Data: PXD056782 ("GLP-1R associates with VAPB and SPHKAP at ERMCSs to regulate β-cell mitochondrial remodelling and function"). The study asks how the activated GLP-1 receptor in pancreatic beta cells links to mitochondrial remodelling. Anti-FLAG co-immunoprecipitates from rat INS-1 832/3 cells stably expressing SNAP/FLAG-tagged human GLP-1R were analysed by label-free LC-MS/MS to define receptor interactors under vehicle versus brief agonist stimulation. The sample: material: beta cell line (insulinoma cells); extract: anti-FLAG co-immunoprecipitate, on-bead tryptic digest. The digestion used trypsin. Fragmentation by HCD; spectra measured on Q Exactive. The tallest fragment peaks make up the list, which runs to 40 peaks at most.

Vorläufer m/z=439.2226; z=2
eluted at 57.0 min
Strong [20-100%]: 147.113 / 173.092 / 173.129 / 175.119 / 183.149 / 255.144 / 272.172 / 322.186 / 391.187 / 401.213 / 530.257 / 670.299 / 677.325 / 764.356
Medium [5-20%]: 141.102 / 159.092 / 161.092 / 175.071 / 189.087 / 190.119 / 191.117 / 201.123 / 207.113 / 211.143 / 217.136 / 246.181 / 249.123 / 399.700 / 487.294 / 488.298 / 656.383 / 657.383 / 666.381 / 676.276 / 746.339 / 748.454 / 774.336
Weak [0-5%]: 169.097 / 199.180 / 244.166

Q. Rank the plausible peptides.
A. LSFEEPR (confidence 99%)

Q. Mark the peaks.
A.
a2 173.129
y1 175.119
b2 201.123
y2-NH3 255.144
y2 272.172
y3 401.213
y4 530.257
y5 677.325
y6-H2O 746.339
y6 764.356